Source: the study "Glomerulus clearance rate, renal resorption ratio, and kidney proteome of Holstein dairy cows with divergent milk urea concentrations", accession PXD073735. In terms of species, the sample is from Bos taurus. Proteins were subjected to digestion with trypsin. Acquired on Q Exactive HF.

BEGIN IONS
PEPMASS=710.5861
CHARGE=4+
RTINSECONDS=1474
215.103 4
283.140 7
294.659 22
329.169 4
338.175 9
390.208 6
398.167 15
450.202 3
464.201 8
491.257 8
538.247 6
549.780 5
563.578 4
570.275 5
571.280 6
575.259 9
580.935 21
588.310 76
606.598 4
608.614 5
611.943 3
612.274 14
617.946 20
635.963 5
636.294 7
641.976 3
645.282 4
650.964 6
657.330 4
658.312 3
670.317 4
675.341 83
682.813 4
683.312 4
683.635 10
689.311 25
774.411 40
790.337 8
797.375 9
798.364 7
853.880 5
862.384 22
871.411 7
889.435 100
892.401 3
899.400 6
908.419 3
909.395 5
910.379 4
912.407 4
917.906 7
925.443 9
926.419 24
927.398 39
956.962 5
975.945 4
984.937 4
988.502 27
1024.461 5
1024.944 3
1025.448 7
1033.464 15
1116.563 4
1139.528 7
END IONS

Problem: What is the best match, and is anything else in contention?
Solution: PGQDTYQHPPKDSSGQQVDVSPTSQR, 0.99

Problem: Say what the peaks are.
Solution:
* 215.103 = VD internal
* 283.140 = b3+
* 294.659 = y5++
* 329.169 = y6-H2O++
* 338.175 = y6++
* 390.208 = y3+
* 398.167 = b4+
* 464.201 = b8++
* 491.257 = y4+
* 549.780 = y10-H2O++
* 571.280 = y5-NH3+
* 575.259 = b16+++
* 588.310 = y5+
* 617.946 = b17+++
* 650.964 = b18+++
* 657.330 = y6-H2O+
* 658.312 = y6-NH3+
* 675.341 = y6+
* 682.813 = b12++
* 683.312 = b12++ iso1
* 689.311 = b19+++
* 774.411 = y7+
* 790.337 = b7+
* 798.364 = b15++
* 853.880 = b16-NH3++
* 862.384 = b16++
* 889.435 = y8+
* 899.400 = a8+
* 909.395 = b8-H2O+
* 910.379 = b8-NH3+
* 917.906 = b17-NH3++
* 926.419 = b17++
* 927.398 = b8+
* 956.962 = y18++
* 975.945 = b18++
* 988.502 = y9+
* 1024.944 = b19-NH3++
* 1025.448 = b19-NH3++ iso1
* 1033.464 = b19++
* 1116.563 = y10+

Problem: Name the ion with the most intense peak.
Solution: It is y8+ at m/z 889.435: the last 8 residues (DVSPTSQR), charge 1+.

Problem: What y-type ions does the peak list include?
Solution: y3, y4, y5, y6, y7, y8, y9, y10 and y18.